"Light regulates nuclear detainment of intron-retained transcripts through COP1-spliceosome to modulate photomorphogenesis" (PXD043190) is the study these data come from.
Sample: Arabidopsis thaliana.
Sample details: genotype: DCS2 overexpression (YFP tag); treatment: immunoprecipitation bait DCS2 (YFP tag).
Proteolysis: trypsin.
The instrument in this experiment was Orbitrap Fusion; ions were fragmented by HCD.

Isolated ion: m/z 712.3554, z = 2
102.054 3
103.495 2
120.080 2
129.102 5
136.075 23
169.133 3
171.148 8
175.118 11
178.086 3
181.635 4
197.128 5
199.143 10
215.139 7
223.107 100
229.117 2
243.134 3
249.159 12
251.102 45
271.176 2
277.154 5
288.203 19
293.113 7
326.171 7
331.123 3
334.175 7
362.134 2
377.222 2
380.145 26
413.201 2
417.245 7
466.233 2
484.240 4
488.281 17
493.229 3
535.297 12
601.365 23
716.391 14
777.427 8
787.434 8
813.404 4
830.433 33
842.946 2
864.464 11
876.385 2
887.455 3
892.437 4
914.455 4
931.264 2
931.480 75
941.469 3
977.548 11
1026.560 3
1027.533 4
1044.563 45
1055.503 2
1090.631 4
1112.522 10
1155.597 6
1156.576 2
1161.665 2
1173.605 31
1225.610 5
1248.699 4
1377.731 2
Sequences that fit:
#1 SYELTNDLAEIR 99%
Calculated mass: 1422.6991 Da | Mass error: -2.0 ppm | Intensity explained: 75% | Cleavages seen: 10 of 11 | Neutral mass: 1422.696 Da | Specificity: one end was not made by the enzyme
Matched peaks:
ion	m/z
a2	223.107
y8	931.480
y9	1044.563
b2	251.102
y7	830.433
y10	1173.605
b3	380.145
Imm-Y	136.075
y5	601.365
y2	288.203
y4	488.281
y6	716.391
y1	175.118
y3	417.245
internal-YE	293.113
internal-LT	215.139
y10-H2O	1155.597
internal-LT-H2O	197.128
y8-NH3	914.455
y7-NH3	813.404
y9-NH3	1027.533
internal-EL	243.134
y9-H2O	1026.560
internal-TND	331.123
Imm-E	102.054
b4	493.229
y2-NH3	271.176
b3-H2O	362.134
internal-DL	229.117
y10-NH3	1156.576